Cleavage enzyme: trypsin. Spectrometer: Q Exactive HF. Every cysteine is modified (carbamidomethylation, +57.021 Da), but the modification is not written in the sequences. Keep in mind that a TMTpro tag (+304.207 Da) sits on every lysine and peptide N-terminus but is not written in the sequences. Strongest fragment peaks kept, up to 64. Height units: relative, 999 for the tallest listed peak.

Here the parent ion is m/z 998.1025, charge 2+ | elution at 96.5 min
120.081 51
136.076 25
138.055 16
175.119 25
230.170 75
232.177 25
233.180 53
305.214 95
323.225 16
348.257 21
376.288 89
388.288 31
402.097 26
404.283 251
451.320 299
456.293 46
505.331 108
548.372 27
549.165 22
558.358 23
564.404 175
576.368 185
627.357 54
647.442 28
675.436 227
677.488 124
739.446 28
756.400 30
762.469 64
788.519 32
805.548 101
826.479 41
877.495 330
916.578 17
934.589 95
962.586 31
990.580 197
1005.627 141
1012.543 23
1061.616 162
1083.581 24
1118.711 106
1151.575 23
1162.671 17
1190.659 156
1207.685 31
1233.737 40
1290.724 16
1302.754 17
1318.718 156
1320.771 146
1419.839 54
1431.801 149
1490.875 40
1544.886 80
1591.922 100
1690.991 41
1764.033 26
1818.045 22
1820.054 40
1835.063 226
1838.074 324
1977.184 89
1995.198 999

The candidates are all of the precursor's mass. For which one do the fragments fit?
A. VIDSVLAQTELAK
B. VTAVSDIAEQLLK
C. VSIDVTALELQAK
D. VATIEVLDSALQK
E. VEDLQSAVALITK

B

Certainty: 99%
Fragment annotation: cleaved tag 305.214, a1 376.288, b1 404.283, y1 451.320, b2 505.331, a3 548.372, b3-H2O 558.358, y2 564.404, b3 576.368, a4 647.442, b4 675.436, y3 677.488, b5 762.469, y4-NH3 788.519, y4 805.548, b6 877.495, y5-H2O 916.578, y5 934.589, a7 962.586, b7 990.580, y6 1005.627, b8 1061.616, y7 1118.711, a9 1162.671, b9 1190.659, y8 1233.737, a10 1290.724, y9-H2O 1302.754, b10 1318.718, y9 1320.771, y10 1419.839, b11 1431.801, y11 1490.875, b12 1544.886, y12 1591.922, precursor 1995.198